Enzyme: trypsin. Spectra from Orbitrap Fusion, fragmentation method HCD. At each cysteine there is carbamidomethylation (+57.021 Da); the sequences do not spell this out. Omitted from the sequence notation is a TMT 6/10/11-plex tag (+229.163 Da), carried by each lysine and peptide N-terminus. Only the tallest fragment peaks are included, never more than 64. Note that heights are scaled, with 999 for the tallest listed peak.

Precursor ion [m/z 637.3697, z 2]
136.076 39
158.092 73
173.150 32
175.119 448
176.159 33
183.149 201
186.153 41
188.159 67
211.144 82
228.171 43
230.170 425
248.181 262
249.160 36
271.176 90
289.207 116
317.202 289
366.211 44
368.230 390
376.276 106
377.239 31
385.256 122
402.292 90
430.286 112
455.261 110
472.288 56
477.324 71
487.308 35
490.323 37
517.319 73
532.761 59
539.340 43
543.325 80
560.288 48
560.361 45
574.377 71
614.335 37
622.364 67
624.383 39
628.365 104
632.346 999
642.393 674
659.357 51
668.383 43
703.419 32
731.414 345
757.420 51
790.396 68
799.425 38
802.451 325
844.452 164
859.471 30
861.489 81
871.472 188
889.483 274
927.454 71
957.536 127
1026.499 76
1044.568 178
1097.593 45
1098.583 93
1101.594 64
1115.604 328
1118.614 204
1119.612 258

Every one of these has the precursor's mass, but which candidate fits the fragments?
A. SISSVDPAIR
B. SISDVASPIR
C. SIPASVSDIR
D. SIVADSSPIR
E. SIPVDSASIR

The answer is B, SISDVASPIR. Matched ions (b and y): 8 for A, 15 for B, 5 for C, 9 for D and 5 for E.

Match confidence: almost certain
Peaks accounted for:
mz,ion
158.092,y1-NH3+
175.119,y1+
183.149,PI-CO internal
211.144,PI internal
230.170,tag ion
271.176,y2-NH3+
289.207,a1+
317.202,b1+
368.230,y3-NH3+
385.256,y3+
402.292,a2+
430.286,b2+
455.261,y4-NH3+
472.288,y4+
517.319,b3+
543.325,y5+
614.335,b4-H2O+
624.383,y6-H2O+
628.365,precursor-H2O++
632.346,b4+
642.393,y6+
703.419,a5+
731.414,b5+
757.420,y7+
802.451,b6+
844.452,y8+
861.489,a7+
871.472,b7-H2O+
889.483,b7+
957.536,y9+